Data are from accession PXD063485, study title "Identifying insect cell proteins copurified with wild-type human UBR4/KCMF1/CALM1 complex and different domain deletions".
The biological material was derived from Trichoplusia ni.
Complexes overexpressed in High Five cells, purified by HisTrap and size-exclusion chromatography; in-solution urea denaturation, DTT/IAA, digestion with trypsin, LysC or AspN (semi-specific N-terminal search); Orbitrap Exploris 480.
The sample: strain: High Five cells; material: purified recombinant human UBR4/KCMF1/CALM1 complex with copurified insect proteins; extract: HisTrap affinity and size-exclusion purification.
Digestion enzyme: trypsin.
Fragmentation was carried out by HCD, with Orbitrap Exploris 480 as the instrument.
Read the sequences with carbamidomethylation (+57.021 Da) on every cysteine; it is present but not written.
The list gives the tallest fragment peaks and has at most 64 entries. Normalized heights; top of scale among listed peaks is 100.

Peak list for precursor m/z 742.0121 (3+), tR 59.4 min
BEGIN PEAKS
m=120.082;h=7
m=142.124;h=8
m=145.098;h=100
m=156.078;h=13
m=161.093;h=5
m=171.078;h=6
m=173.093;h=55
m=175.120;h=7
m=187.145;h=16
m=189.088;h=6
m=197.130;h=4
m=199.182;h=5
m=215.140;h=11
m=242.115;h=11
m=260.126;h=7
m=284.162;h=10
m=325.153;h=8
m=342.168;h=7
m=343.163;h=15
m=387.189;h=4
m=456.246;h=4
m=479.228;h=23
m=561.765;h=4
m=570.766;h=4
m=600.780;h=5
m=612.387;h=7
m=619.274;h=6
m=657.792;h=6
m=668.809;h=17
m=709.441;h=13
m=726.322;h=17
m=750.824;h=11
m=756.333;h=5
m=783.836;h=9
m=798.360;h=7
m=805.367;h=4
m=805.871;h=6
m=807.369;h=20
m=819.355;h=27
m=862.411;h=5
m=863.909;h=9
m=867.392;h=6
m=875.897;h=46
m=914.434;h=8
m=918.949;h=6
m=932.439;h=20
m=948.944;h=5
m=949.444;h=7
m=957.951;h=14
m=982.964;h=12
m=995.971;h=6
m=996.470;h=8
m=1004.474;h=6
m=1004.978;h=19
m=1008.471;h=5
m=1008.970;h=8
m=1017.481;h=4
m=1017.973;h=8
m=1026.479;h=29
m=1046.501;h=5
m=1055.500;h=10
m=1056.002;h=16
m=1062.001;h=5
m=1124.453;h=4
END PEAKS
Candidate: TASTIIADDVIFFQNAPPEH and a calcium ion in place of two protons (+37.947 Da), position not fixed by the fragments - 0.90
From protein: Single-stranded DNA-binding protein, mitochondrial (LOC113508427, A0A7E5X262)
Precursor neutral mass: 2223.014 Da
Fragment matches:
145.098 a2
173.093 b2
875.897 y15^2
1026.479 y18^2
819.355 y14^2
932.439 y16^2
668.809 y11^2
726.322 y12^2
187.145 TI-28 internal
343.163 b4-18
156.078 y1
982.964 y17^2
215.140 TI internal
242.115 b3-18
783.836 y13^2
1017.973 y18-17^2
260.126 b3
120.082 imm. F
189.088 ST internal
619.274 y10^2
171.078 ST-18 internal
867.392 y15-17^2
161.093 ST-28 internal
1062.001 y19^2
456.246 b5-18
1124.453 y9
1017.481 y18-18^2
197.130 TI-18 internal